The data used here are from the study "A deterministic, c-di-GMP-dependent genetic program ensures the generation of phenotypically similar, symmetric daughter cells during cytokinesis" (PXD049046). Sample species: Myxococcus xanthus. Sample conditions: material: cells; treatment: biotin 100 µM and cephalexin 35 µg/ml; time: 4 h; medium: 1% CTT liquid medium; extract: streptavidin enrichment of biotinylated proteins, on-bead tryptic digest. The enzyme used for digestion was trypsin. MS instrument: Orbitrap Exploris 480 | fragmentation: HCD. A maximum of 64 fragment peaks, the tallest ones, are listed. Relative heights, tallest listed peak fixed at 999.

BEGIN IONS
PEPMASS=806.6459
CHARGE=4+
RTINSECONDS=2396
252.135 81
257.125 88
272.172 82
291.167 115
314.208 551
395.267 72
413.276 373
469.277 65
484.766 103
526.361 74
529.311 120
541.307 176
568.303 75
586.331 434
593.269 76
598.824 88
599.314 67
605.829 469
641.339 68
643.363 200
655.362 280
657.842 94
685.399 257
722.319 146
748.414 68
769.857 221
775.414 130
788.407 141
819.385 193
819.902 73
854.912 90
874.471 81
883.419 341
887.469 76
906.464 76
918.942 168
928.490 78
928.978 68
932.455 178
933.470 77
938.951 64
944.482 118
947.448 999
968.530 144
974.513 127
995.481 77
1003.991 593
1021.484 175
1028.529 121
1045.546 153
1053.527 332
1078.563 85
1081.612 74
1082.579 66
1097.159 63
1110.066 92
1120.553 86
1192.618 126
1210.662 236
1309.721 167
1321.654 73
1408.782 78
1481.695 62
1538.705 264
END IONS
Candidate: VC(+57.02)GYIEPLPSDAVQQYEFVDDIVGGSIPR (confidence 0.90)
Elemental formula: C144H219N35O47S
Error: +0.1 ppm
Bond coverage: 7 of 28
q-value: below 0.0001
Organism: Myxococcus xanthus
Order not fixed by the main ion series: V1-E6, P7-L8, P9-V19, D20-I22, G25-I27, P28-R29
Ion assignments: y2 = 272.172, y5 = 529.311, y6 = 586.331, y7 = 685.399, b6 = 722.319, b8 = 932.455, y10 = 1028.529
Further peaks fit a co-eluting peptide: SIIVLGAGAVGC(+57.02)EFASVFNHVGSK/3 at m/z 807.08, with y3 = 291.167, b3 = 314.208, b4 = 413.276, b5 = 526.361, y6 = 641.339, y7 = 788.407, y8 = 887.469, y10 = 1045.546, y11 = 1192.618, y12 = 1321.654, y13 = 1481.695, y14 = 1538.705